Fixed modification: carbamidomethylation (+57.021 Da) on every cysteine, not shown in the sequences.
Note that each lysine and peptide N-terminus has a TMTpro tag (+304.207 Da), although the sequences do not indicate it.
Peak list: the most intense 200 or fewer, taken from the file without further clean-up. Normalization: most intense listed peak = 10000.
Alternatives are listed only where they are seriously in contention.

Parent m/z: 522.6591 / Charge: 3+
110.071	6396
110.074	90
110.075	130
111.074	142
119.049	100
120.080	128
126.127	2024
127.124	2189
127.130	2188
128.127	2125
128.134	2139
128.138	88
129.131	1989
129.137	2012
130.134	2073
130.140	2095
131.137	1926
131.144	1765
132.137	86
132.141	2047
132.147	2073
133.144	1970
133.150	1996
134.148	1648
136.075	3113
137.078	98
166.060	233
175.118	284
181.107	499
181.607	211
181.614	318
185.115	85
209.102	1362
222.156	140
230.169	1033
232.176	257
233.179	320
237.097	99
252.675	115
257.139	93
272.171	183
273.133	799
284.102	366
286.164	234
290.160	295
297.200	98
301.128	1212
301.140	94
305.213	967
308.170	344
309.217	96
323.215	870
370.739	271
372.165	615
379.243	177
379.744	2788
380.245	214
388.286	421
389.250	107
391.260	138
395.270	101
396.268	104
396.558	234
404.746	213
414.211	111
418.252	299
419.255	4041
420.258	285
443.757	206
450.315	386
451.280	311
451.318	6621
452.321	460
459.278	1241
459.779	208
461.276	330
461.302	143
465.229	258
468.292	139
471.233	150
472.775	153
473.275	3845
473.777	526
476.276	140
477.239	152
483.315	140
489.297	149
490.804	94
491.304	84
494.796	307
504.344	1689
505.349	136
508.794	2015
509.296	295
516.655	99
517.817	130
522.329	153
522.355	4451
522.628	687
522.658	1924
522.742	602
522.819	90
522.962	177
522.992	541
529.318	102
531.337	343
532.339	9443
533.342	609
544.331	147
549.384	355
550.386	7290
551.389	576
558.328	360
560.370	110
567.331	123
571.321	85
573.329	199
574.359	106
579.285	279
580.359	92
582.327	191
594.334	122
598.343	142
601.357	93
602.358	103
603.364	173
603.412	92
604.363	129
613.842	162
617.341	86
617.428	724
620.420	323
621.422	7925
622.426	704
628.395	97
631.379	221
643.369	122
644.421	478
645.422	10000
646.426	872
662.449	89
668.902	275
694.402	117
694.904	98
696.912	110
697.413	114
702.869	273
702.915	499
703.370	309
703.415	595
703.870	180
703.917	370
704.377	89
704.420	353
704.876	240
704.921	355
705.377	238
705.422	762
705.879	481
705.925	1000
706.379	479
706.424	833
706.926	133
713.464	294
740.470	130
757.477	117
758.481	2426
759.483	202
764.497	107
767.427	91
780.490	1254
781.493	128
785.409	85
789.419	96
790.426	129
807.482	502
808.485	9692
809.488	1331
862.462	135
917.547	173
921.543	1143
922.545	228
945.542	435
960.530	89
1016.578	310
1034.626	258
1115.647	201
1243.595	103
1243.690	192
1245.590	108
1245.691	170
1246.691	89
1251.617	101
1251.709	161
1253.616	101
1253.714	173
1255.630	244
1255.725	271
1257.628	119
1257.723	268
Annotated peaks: 451.318 y1 +K, 550.386 y2 +V, 621.422 y3 +A, 758.481 y4 +H, 379.744 y4(2+), 921.543 y5 +Y, 461.276 y5(2+), 1034.626 y6 +I, 517.817 y6(2+), 574.359 y7(2+) +I, 419.255 b1 +N, 532.339 b2 +I, 645.422 b3 +I, 808.485 b4 +Y, 945.542 b5 +H, 473.275 b5(2+), 1016.578 b6 +A, 508.794 b6(2+), 1115.647 b7 +V, 558.328 b7(2+), 603.412 y3-H2O, 740.470 y4-H2O, 628.395 b3-NH3, 391.260 a1, 504.344 a2, 617.428 a3, 780.490 a4, 917.547 a5, 516.655 parent-H2O(3+), 522.658 parent(3+), 181.107 int. HA-CO, 209.102 int. HA, 273.133 int. YH-CO, 301.128 int. YH, 308.170 int. HAV, 372.165 int. YHA, 414.211 int. IYH, 471.233 int. YHAV, 110.071 immonium H, 136.075 immonium Y, 305.213 whole tag, 126.127 tag reporter, 127.124 tag reporter, 127.130 tag reporter, 128.127 tag reporter, 128.134 tag reporter, 128.138 tag reporter, 129.131 tag reporter, 129.137 tag reporter, 130.134 tag reporter, 130.140 tag reporter, 131.137 tag reporter, 131.144 tag reporter, 132.137 tag reporter, 132.141 tag reporter, 132.147 tag reporter, 133.144 tag reporter, 133.150 tag reporter, 134.148 tag reporter, 111.074 immonium H+i, 137.078 immonium Y+i, 380.245 y4(2+)+i, 420.258 b1+i, 452.321 y1+i, 473.777 b5(2+)+i, 505.349 a2+i, 509.296 b6(2+)+i, 533.342 b2+i, 551.389 y2+i, 622.426 y3+i, 646.426 b3+i, 759.483 y4+i, 781.493 a4+i, 809.488 b4+i, 922.545 y5+i
Assignment: NIIYHAVK (65%); NILYHAVK (35%)
I/L variants: identical fragment masses.
Observed mass: 1564.955 Da

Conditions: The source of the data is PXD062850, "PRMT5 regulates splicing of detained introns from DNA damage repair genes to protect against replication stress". Sample organism: Homo sapiens. Sample conditions: material: Merkel cell carcinoma cells. Protein cleavage by trypsin. Instrument: Orbitrap Eclipse (fragmentation by HCD).